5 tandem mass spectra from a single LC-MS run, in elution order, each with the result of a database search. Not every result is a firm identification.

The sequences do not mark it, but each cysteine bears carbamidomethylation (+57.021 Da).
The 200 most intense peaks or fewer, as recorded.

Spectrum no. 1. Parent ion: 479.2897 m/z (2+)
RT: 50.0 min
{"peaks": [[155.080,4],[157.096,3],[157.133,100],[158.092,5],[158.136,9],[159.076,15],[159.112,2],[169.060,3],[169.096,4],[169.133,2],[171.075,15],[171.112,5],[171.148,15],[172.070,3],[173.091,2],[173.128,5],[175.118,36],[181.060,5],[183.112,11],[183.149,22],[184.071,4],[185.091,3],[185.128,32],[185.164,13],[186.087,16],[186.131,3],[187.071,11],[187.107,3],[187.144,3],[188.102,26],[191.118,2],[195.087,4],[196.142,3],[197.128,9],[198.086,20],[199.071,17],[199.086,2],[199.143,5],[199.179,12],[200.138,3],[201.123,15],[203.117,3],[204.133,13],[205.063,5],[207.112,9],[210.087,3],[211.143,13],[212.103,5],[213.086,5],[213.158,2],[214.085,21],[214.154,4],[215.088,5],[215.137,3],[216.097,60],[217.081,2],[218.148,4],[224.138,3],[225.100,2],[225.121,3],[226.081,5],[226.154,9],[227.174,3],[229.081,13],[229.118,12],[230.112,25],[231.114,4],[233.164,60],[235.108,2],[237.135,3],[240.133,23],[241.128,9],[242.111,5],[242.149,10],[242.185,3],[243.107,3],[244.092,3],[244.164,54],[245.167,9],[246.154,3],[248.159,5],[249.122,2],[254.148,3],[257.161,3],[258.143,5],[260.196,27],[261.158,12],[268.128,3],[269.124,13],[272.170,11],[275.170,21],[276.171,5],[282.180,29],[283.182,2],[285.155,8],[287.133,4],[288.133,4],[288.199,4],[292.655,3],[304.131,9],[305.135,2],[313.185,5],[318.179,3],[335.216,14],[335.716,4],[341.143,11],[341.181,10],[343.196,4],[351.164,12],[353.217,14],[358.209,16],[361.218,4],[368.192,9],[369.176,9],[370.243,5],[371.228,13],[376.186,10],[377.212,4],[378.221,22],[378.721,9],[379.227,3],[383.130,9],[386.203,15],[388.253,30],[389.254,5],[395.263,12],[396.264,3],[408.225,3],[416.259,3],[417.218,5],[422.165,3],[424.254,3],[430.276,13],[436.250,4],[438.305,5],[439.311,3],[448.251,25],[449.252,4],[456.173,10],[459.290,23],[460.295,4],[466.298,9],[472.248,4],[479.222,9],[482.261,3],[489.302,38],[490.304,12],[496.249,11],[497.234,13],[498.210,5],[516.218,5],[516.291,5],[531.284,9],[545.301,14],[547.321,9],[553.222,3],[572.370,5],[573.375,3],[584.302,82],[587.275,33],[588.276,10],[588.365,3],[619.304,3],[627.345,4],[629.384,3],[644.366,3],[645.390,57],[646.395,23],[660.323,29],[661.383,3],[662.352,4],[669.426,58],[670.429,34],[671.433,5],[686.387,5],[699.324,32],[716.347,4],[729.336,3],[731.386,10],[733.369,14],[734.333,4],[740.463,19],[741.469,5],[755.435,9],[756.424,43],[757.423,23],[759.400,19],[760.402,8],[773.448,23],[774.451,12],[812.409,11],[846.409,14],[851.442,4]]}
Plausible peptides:
#1 NTAPIALAGK as its M+2 isotope, probability 90%
Mods: none
Calculated monoisotopic mass: 954.5498 Da
Labelled peaks:
187.107,y2-NH3
188.102,a2
198.086,b2-H2O
199.071,b2-NH3
204.133,y2
216.097,b2
257.161,y3-H2O
258.143,y3-NH3
269.124,b3-H2O
275.170,y3
276.171,y3+i
287.133,b3
335.216,y7^2
335.716,y7^2+i
370.243,y4-H2O
371.228,y4-NH3
388.253,y4
389.254,y4+i
459.290,y5
460.295,y5+i
572.370,y6
573.375,y6+i
669.426,y7
670.429,y7+i
671.433,y7+2i
740.463,y8
741.469,y8+i

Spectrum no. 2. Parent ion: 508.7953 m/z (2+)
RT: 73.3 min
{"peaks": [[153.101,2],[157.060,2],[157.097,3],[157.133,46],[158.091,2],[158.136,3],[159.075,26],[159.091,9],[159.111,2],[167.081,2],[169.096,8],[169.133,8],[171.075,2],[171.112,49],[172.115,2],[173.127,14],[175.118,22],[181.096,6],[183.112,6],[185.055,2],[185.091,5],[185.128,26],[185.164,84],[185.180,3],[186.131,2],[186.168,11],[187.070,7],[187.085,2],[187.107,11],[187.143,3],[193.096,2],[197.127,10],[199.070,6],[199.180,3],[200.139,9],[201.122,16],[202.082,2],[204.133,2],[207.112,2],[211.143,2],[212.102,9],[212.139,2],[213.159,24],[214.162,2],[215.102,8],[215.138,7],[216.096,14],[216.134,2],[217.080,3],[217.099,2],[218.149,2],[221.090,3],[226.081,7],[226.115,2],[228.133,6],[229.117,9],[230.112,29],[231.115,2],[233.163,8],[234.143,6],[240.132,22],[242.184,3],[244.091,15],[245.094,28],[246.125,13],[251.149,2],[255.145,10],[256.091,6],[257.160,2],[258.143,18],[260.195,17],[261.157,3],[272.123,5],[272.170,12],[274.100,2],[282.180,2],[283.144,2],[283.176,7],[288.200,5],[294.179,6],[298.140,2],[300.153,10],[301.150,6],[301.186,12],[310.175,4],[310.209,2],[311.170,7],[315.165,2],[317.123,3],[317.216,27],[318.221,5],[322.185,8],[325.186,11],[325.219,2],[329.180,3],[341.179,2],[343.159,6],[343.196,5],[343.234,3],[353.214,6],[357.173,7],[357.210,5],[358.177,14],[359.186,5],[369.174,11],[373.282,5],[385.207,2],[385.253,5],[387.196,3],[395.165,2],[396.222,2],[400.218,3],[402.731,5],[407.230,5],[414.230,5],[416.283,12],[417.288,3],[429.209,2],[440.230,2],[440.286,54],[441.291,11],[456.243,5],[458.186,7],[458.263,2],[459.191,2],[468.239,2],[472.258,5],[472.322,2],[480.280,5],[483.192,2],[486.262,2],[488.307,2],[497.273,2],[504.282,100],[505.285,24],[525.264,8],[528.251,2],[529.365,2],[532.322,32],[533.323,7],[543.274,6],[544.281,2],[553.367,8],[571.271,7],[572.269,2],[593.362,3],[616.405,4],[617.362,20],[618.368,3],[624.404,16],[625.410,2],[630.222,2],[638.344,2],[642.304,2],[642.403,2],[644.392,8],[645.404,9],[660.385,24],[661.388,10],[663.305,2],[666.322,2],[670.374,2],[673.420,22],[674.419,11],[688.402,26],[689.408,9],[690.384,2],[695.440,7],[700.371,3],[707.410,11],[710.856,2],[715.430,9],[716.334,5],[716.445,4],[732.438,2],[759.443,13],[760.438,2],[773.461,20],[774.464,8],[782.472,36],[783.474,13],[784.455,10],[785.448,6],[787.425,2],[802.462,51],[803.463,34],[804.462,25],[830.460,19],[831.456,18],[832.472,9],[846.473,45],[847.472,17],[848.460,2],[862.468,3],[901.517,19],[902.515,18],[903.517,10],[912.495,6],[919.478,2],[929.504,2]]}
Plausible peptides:
#1 LADAGVDIIK as its M+2 isotope, probability 65%
Labelled peaks:
157.133,a2
158.136,a2+i
185.128,b2
186.131,b2+i
242.184,y2-H2O
260.195,y2
300.153,b3
373.282,y3
488.307,y4
642.304,b7
644.392,y6
715.430,y7
830.460,y8
831.456,y8+i

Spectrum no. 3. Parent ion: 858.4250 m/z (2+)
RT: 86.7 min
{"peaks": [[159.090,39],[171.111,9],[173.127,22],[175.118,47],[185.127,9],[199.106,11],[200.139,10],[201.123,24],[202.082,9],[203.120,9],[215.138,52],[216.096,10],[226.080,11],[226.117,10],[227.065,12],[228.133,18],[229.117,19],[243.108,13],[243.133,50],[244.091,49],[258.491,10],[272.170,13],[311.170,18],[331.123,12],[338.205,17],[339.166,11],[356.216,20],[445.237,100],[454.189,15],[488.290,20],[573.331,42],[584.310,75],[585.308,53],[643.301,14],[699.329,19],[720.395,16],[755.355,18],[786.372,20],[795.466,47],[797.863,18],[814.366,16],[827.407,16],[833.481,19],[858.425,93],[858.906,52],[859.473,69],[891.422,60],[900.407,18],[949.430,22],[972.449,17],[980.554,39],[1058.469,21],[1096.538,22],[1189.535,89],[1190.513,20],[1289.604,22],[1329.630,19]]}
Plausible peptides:
#1 ELLAVMSASNDPNTPR as its M+1 isotope, probability 98%
Mods: none
Calculated monoisotopic mass: 1713.8356 Da
Labelled peaks:
175.118,y1
215.138,a2
243.133,b2
272.170,y2
338.205,b3-H2O
356.216,b3
584.310,y5
585.308,y5+i
699.329,y6
900.407,y8
1058.469,y10
1189.535,y11

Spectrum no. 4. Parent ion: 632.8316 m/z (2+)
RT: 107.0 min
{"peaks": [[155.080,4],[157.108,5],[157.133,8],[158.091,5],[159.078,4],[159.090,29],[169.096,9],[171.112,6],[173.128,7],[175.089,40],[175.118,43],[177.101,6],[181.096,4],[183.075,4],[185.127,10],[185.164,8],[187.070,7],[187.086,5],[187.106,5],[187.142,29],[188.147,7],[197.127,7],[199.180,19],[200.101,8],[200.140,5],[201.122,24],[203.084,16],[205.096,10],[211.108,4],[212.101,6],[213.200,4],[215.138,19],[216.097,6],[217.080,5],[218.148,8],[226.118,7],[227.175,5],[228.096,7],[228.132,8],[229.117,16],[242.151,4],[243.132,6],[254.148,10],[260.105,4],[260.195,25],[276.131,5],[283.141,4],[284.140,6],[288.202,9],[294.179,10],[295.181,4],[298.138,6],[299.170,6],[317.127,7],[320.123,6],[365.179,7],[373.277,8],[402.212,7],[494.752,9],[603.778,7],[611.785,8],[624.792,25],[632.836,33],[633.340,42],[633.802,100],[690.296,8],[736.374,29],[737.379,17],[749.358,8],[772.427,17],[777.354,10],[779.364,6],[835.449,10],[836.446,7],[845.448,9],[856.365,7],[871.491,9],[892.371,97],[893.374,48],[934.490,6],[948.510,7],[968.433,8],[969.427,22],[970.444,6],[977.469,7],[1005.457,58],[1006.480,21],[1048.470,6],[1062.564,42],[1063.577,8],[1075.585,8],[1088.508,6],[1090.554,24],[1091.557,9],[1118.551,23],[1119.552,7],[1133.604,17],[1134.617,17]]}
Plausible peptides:
#1 MAGGLVPEDLIK plus a sodium ion in place of a proton (+21.982 Da), site not determined, probability 90%
Labelled peaks:
175.089,a2
203.084,b2
228.132,int(GGL)
260.105,b3
260.195,y2
299.170,int(AGGL)
317.127,b4
373.277,y3
736.374,y6
737.379,y6+i
749.358,a8
777.354,b8
835.449,y7
836.446,y7+i
892.371,b9
893.374,b9+i
977.469,a10
1005.457,b10
1062.564,y10
1063.577,y10+i
1090.554,a11
1091.557,a11+i
1118.551,b11
1119.552,b11+i
1133.604,y11
1134.617,y11+i

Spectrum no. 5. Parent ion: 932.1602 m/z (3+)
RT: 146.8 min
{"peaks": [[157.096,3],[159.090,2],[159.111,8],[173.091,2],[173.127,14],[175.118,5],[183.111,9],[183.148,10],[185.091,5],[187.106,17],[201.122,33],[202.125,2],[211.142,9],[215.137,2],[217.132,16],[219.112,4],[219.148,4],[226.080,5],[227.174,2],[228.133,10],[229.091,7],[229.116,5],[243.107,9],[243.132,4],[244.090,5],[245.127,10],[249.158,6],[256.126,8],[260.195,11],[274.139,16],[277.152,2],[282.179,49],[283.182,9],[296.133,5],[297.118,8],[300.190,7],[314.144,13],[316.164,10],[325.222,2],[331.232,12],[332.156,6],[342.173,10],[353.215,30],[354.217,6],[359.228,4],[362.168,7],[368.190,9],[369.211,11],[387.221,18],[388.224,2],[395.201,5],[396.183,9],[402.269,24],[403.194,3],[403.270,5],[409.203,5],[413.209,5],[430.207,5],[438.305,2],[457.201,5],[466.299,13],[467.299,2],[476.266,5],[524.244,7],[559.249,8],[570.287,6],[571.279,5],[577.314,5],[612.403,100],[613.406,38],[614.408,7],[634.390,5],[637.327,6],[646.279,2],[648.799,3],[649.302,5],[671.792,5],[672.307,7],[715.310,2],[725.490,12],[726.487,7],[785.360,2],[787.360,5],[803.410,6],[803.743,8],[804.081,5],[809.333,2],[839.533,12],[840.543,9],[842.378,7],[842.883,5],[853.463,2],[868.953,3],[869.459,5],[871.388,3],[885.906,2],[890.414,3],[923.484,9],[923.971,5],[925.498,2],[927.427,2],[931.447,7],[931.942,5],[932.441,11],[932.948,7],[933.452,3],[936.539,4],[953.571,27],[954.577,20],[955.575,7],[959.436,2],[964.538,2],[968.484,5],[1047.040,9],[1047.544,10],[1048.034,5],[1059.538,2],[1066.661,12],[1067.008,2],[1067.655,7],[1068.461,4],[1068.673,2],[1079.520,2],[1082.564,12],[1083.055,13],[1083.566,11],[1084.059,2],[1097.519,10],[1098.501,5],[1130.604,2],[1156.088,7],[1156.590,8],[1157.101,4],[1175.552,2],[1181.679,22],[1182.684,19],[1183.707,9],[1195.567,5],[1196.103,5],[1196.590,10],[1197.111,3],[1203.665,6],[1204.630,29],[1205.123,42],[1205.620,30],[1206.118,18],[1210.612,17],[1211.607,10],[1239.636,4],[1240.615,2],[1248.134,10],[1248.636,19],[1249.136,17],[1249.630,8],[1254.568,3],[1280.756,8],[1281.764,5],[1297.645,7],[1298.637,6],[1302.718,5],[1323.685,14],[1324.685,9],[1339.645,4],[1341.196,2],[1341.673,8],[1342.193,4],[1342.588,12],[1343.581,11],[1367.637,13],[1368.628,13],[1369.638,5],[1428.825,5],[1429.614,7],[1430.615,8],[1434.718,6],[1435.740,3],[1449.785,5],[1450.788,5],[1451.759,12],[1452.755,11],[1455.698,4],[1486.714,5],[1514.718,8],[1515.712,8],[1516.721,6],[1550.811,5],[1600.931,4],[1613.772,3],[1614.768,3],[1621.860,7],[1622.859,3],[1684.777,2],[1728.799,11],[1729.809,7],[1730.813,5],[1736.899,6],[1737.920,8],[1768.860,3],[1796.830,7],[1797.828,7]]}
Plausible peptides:
#1 ISVSPFANEIDTAFVDINNIPIAAIK, carrying a sodium ion in place of a proton (+21.982 Da) at an undetermined site, probability 90%
Labelled peaks:
157.096,int(SP-CO)
159.111,int(SV-CO)
173.091,int(TA)
173.127,a2
183.111,b2-H2O
183.148,int(IP-CO)
185.091,int(SP)
187.106,int(SV)
201.122,b2
202.125,b2+i
211.142,int(IP)
215.137,int(EI-CO)
217.132,int(PF-CO)
219.112,int(FA)
226.080,int(NE-H2O)
228.133,int(IN)
229.091,int(NN)
229.116,int(DI)
243.132,int(EI)
244.090,int(NE)
245.127,int(PF)
256.126,int(SVS-H2O)
260.195,y2
274.139,int(SVS)
282.179,b3-H2O
283.182,b3-H2O+i
300.190,b3
316.164,int(PFA)
331.232,y3
332.156,int(SPF)
342.173,int(INN)
353.215,int(PIAA)
354.217,int(PIAA)+i
359.228,a4
362.168,int(FVD)
369.211,b4-H2O
387.221,b4
388.224,b4+i
402.269,y4
403.194,int(SPFA)
403.270,y4+i
430.207,int(PFAN)
457.201,int(DINN)
466.299,int(PIAAI)
467.299,int(PIAAI)+i
559.249,int(PFANE)
612.403,y6
613.406,y6+i
614.408,y6+2i
725.490,y7
726.487,y7+i
839.533,y8
840.543,y8+i
868.953,y16^2
869.459,y16^2+i
925.498,y17^2
936.539,y9-NH3
953.571,y9
954.577,y9+i
955.575,y9+2i
1047.040,y19^2
1047.544,y19^2+i
1066.661,y10
1082.564,y20^2
1156.088,y21^2
1156.590,y21^2+i
1157.101,y21^2+2i
1181.679,y11
1182.684,y11+i
1196.103,y22-NH3^2
1204.630,y22^2
1205.123,y22^2+i
1205.620,y22^2+2i
1206.118,y22^2+3i
1239.636,y23-NH3^2
1248.134,y23^2
1248.636,y23^2+i
1249.136,y23^2+2i
1249.630,y23^2+3i
1280.756,y12
1281.764,y12+i
1339.645,a13
1341.196,y25^2
1367.637,b13
1486.714,a14
1514.718,b14
1515.712,b14+i
1516.721,b14+2i
1613.772,b15
1614.768,b15+i
1728.799,b16
1729.809,b16+i
1730.813,b16+2i
1736.899,y16

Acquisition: Digestion of the proteins employed trypsin. Instrument used: Q Exactive.